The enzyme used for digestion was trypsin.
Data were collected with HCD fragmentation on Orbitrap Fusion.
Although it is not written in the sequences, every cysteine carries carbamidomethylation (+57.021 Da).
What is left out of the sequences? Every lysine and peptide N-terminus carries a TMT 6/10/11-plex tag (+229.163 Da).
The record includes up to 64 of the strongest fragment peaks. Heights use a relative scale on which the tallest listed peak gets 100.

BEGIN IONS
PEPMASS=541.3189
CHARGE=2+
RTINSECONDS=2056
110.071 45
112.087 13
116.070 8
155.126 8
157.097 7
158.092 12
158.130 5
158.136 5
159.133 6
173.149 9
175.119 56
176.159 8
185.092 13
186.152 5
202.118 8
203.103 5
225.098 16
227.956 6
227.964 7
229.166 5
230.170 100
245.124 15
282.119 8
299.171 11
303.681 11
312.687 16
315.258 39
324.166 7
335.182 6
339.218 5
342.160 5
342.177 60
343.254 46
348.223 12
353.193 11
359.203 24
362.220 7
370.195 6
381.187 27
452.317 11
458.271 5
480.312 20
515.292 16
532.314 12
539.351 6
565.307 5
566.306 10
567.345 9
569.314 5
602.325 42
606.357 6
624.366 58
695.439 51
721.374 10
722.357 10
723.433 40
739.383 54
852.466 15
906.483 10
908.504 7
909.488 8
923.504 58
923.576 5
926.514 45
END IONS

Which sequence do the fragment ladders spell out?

The precursor at m/z 541.3189, charge 2+, has a neutral mass of 1080.623 Da.

y series (read from the C-terminus; start 19.018, water plus a proton):
y1 175.119: +156.101 = R
y3 359.203: +184.084 = a gap that could be P + S
y4 458.271: +99.068 = V
y5 515.292: +57.021 = G
y6 602.325: +87.033 = S
y7 739.383: +137.058 = H
Subtracting the last y ion from MH+: 342.25 = L/I with the terminal +229.16

b-ion series, N-terminus onward, starting at 1.007 (a proton):
b1 343.254: +342.247 = L/I with the terminal +229.16
b2 480.312: +137.058 = H
b3 567.345: +87.033 = S
b4 624.366: +57.021 = G
b5 723.433: +99.067 = V
How far from the last b ion to MH+ minus water? 340.19 = a stretch that the mass alone does not identify

Together the steps give LHSGV[184.084]R, with each open stretch written as its mass. L = Leu or Ile.

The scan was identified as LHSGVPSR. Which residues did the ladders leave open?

The gap of 184.084 is PS, calculated 184.085.
Total: 1080.624 Da calculated, 1080.623 Da from the precursor.

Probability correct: 0.99
Annotation: {"intact tag": 230.170, "y3-17": 342.177, "b4": 624.366, "y1": 175.119, "y7": 739.383, "a5": 695.439, "b1": 343.254, "immonium H": 110.071, "y6": 602.325, "b5": 723.433, "a1": 315.258, "int. HSGV": 381.187, "y3": 359.203, "b2": 480.312, "y5": 515.292, "b4^2": 312.687, "int. HS": 225.098, "y2-17": 245.124, "immonium R-17": 112.087, "int. PS": 185.092, "y1-17": 158.092, "p-18^2": 532.314, "b4-18^2": 303.681, "a2": 452.317, "y7-17": 722.357, "y7-18": 721.374, "b3": 567.345, "int. HSG": 282.119, "int. GV": 157.097, "b5^2": 362.220, "y7^2": 370.195, "a3": 539.351, "b4-18": 606.357, "y4": 458.271}